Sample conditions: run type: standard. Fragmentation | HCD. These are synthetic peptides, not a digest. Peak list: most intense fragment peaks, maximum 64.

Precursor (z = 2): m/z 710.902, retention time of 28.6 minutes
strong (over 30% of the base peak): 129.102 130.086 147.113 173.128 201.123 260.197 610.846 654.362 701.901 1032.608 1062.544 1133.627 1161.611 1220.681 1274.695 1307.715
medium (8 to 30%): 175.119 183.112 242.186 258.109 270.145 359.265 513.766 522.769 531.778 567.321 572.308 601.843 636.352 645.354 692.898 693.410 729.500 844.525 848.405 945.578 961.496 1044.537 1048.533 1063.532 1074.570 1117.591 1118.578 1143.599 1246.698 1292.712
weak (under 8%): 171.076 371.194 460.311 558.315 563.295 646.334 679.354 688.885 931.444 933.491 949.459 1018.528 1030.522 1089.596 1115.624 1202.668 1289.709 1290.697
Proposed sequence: ISSTSTDRLTVLK
How sure: firm, 99%
Other possibilities: -
Formula: C60H109N17O22
Monoisotopic mass: 1419.7933 Da
Bonds covered: 11 of 12
Observed mass: 1419.789 Da
Order taken from the database: S3-T4
Annotation: 129.10 is y1-18; 130.09 is y1-17; 147.11 is y1; 173.13 is a2; 183.11 is b2-18; 201.12 is b2; 242.19 is y2-18; 260.20 is y2; 270.15 is b3-18; 359.27 is y3; 371.19 is b4-18; 460.31 is y4; 522.77 is b10-18^2+; 531.78 is b10^2+; 572.31 is b11-18^2+; 601.84 is y11-18^2+; 610.85 is y11^2+; 645.35 is y12-18^2+; 654.36 is y12^2+; 701.90 is precursor-18^2+; 729.50 is y6; 844.53 is y7; 848.41 is b8; 945.58 is y8; 961.50 is b9; 1032.61 is y9; 1044.54 is b10-18; 1062.54 is b10; 1143.60 is b11-18; 1161.61 is b11; 1202.67 is y11-18; 1220.68 is y11; 1246.70 is a12; 1274.70 is b12; 1289.71 is y12-18; 1290.70 is y12-17; 1307.72 is y12